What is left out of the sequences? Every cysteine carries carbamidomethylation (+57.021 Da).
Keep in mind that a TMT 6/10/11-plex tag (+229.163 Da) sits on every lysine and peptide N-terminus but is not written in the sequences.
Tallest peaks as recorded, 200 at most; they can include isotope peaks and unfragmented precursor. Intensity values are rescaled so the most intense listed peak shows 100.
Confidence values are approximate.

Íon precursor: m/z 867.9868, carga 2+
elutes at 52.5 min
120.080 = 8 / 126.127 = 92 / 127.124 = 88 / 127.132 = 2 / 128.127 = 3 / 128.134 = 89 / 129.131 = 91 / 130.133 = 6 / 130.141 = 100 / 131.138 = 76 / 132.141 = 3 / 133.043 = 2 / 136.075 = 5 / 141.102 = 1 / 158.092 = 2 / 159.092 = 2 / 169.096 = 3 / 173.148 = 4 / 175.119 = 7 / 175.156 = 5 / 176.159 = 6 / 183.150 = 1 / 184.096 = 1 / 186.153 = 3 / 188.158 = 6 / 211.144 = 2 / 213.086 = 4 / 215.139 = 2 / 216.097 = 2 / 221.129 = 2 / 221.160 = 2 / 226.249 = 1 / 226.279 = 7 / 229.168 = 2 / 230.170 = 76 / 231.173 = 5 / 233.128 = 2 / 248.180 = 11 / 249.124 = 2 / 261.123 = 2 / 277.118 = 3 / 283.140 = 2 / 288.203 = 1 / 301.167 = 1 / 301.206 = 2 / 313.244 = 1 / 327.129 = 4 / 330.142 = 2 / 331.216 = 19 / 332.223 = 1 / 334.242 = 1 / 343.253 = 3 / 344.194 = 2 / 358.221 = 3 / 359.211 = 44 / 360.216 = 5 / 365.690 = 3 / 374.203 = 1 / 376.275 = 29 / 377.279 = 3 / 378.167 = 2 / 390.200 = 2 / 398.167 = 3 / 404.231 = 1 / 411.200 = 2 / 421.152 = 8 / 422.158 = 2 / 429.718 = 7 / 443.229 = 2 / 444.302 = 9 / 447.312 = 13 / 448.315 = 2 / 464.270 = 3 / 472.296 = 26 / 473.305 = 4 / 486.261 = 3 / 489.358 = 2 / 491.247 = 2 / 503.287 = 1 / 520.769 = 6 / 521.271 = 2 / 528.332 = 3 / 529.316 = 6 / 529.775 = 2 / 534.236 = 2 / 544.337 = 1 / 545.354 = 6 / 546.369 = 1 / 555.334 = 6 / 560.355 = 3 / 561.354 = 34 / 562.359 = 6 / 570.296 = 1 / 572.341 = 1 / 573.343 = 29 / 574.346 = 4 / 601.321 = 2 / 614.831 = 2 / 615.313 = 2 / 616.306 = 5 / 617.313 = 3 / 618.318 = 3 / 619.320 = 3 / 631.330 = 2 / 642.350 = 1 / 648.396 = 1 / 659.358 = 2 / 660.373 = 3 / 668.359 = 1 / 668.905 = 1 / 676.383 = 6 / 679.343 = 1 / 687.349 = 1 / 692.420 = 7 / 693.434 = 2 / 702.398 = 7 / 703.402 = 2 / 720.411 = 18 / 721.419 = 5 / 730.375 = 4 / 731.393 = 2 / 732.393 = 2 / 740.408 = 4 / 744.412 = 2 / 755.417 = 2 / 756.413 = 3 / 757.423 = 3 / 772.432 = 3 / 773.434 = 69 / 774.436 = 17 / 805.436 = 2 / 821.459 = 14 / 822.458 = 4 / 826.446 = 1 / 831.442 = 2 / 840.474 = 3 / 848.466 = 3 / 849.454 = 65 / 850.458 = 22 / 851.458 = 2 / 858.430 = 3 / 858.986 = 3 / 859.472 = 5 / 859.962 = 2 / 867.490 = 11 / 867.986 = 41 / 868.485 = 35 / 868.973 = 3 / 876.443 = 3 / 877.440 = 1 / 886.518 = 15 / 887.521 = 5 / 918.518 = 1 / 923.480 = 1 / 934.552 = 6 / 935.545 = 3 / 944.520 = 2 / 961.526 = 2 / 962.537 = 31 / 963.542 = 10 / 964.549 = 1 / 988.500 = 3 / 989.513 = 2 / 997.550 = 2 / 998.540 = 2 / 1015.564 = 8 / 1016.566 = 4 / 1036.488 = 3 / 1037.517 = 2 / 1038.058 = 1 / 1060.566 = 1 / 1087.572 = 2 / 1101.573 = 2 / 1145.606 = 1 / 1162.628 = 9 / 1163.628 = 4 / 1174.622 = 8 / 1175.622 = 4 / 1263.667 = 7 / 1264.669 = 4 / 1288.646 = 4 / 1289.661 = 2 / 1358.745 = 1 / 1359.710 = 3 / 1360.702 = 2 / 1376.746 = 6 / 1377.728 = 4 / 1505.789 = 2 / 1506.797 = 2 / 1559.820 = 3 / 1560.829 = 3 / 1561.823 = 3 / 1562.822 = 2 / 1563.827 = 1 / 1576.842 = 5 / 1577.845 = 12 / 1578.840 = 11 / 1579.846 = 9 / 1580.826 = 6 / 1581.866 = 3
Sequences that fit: {"EITFELPDNAK": "95%"}
Modified residues: only the fixed ones | Formula: C73[13C]8H129N15[15N]2O24 | Theoretical neutral mass: 1733.9605 Da | Precursor mass error: -0.9 ppm | Bond coverage: 10 of 10 | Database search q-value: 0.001 | Observed mass: 1733.959 Da | Specificity: one end was not made by the enzyme | Order not shown by the fragments: none
Ion assignments:
imm. F	120.080
reporter ion	126.127
reporter ion	127.124
reporter ion	127.132
reporter ion	128.127
reporter ion	128.134
reporter ion	129.131
reporter ion	130.133
reporter ion	130.141
reporter ion	131.138
reporter ion M+1	132.141
int. LP-CO	183.150
int. LP	211.144
int. PD	213.086
int. IT	215.139
int. TF-CO	221.129
cleaved tag	230.170
cleaved tag M+1	231.173
int. TF	249.124
int. FE	277.118
int. PDN	327.129
a1	331.216
a1 M+1	332.223
b1	359.211
b1 M+1	360.216
y1	376.275
y1 M+1	377.279
int. TFE	378.167
int. FEL	390.200
int. PDNA	398.167
a2	444.302
y2	447.312
y2 M+1	448.315
b2	472.296
int. ITFE	491.247
a3	545.354
b3-H2O	555.334
y3	561.354
y3 M+1	562.359
b3	573.343
b3 M+1	574.346
y4-NH3	659.358
y4	676.383
a4	692.420
b4-H2O	702.398
b4-H2O M+1	703.402
b4	720.411
b4 M+1	721.419
y5-H2O	755.417
y5-NH3	756.413
y5	773.434
y5 M+1	774.436
a5	821.459
a5 M+1	822.458
b5-H2O	831.442
b5	849.454
b5 M+1	850.458
b5 M+2	851.458
parent-H2O²⁺	858.986
parent-NH3²⁺	859.472
parent²⁺	867.986
parent²⁺ M+1	868.485
y6	886.518
y6 M+1	887.521
b6-H2O	944.520
b6	962.537
b6 M+1	963.542
b6 M+2	964.549
y7-H2O	997.550
y7-NH3	998.540
y7	1015.564
y7 M+1	1016.566
y8-NH3	1145.606
y8	1162.628
y8 M+1	1163.628
b8	1174.622
b8 M+1	1175.622
y9	1263.667
y9 M+1	1264.669
y10-H2O	1358.745

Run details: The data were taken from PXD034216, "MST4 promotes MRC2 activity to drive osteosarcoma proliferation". Sample source (organism): Homo sapiens. The sample: strain: SaOS-2; material: osteosarcoma cells; tmt mix: MST4 overexpression and empty vector control, three replicates each. Digestion protease: trypsin. Fragment spectra were generated by HCD and measured on Orbitrap Fusion.